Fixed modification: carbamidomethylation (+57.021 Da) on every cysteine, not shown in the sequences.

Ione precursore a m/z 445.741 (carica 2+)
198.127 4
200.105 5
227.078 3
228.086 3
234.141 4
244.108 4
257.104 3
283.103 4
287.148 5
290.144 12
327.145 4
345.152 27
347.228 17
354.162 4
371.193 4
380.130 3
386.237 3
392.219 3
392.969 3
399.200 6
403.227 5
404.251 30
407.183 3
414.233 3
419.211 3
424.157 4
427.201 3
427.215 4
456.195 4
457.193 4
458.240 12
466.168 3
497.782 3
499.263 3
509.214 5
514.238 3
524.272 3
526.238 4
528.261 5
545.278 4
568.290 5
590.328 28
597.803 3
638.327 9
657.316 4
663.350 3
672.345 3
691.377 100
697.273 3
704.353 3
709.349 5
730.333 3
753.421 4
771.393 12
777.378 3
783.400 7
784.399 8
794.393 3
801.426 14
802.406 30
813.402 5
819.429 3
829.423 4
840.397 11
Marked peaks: 200.105 = b2+ | 234.141 = y2+ | 244.108 = WG internal | 327.145 = TWG-H2O internal | 345.152 = TWG internal | 347.228 = y3+ | 386.237 = y4-H2O+ | 404.251 = y4+ | 458.240 = TWGL internal | 526.238 = b5-H2O+ | 590.328 = y5+ | 691.377 = y6+ | 801.426 = y7-H2O+ | 802.406 = y7-NH3+ | 819.429 = y7+
Sequence: AQTWGLSK, probability 99%
Calculated monoisotopic mass: 889.4658 Da
Explained intensity: 57%
Species: Caulobacter vibrioides

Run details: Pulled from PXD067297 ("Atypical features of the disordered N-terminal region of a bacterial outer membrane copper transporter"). The origin of the sample is Caulobacter vibrioides NA1000. Experimental condition: strain: NA1000; medium: PYE. Peptides were produced with trypsin as the protease. The instrument used was timsTOF Pro.